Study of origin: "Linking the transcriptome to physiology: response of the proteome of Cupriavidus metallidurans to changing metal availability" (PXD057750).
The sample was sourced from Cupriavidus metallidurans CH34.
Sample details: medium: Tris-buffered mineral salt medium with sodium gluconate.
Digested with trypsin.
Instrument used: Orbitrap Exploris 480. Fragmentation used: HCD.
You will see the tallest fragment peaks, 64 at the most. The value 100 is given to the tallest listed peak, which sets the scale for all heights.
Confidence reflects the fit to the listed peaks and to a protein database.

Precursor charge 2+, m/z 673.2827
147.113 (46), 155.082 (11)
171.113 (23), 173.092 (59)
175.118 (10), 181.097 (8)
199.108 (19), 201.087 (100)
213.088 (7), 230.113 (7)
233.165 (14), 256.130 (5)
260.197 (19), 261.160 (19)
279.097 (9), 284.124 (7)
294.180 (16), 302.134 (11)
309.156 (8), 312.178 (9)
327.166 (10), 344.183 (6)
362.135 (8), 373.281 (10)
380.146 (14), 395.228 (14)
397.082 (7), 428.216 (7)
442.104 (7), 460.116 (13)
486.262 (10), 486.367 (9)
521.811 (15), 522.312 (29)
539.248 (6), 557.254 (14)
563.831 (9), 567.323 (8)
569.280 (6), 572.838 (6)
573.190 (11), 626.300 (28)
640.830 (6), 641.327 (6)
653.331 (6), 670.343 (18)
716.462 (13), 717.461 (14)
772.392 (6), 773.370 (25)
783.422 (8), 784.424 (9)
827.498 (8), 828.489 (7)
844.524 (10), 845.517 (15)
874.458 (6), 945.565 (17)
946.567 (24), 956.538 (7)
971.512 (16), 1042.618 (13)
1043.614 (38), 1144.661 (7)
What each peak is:
175.118: y_1
312.178: y_2
442.104: b_4-H2O
460.116: b_4
569.280: y_5
626.300: y_6
773.370: y_7
Matches:
* C(+39.99)DSNLFGAGEHR, outside chance, 35%